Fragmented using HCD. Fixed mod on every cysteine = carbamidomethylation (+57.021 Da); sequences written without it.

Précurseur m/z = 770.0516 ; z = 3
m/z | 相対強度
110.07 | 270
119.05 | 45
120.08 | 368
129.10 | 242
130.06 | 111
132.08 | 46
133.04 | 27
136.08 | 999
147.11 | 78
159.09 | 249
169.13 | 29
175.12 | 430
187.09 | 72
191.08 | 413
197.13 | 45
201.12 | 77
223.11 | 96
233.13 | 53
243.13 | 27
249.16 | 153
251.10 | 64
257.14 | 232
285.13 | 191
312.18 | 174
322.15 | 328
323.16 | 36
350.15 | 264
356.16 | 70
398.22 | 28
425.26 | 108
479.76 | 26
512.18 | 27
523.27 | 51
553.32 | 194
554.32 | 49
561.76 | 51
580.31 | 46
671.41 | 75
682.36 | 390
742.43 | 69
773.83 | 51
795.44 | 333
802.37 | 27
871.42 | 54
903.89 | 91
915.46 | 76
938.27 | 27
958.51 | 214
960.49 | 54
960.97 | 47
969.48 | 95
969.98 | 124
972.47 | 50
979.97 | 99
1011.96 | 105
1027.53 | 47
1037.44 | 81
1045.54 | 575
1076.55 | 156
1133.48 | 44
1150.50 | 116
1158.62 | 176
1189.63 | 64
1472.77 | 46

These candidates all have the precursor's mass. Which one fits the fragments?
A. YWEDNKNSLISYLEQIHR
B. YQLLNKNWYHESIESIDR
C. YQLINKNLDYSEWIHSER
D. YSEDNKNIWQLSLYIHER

Select A (YWEDNKNSLISYLEQIHR).

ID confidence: 99%
Fragment matches:
| m/z | ion |
|---|---|
| 110.07 | immonium H |
| 136.08 | immonium Y |
| 159.09 | immonium W |
| 175.12 | y1 |
| 201.12 | SL internal |
| 223.11 | SY-CO internal |
| 243.13 | LE internal |
| 251.10 | SY internal |
| 312.18 | y2 |
| 322.15 | a2 |
| 350.15 | b2 |
| 398.22 | y6^2 |
| 425.26 | y3 |
| 479.76 | y7^2 |
| 523.27 | y8^2 |
| 553.32 | y4 |
| 682.36 | y5 |
| 795.44 | y6 |
| 915.46 | y15^2 |
| 958.51 | y7 |
| 1027.53 | y8-H2O |
| 1037.44 | b8 |
| 1045.54 | y8 |
| 1133.48 | b9-NH3 |
| 1150.50 | b9 |
| 1158.62 | y9 |
| 1472.77 | y12 |